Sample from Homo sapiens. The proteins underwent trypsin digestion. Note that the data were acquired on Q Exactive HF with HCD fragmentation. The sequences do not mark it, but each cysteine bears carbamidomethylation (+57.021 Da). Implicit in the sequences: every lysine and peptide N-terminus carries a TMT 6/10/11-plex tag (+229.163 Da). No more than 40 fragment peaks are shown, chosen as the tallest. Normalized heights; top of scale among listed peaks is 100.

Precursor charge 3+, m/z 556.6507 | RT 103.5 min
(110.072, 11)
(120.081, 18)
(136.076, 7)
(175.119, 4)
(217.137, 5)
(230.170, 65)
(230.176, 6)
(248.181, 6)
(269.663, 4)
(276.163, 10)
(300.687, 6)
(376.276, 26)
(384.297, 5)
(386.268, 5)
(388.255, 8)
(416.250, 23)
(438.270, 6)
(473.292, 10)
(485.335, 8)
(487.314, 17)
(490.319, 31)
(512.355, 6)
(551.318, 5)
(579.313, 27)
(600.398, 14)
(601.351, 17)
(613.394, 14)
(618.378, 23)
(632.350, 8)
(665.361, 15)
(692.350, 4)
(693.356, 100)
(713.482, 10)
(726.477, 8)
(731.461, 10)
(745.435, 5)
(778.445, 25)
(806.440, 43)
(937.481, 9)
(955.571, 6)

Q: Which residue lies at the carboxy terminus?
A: Lysine, written K.

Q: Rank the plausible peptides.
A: WYNLMIQNK (secure, 99%)

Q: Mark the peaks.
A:
376.276,y1
490.319,y2
618.378,y3
731.461,y4
416.250,b1
579.313,b2
693.356,b3
806.440,b4
937.481,b5
473.292,y2-17
601.351,y3-17
388.255,a1
551.318,a2
665.361,a3
778.445,a4
136.076,imm Y
230.170,intact tag

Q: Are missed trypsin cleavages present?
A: Zero missed sites.

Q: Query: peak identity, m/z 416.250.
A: The signal at m/z 416.250 is annotated b1: the first residue (W), charge 1+.

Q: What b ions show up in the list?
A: b1, b2, b3, b4 and b5.

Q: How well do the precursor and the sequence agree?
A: Error +1.9 ppm vs. calculated m/z 556.6496.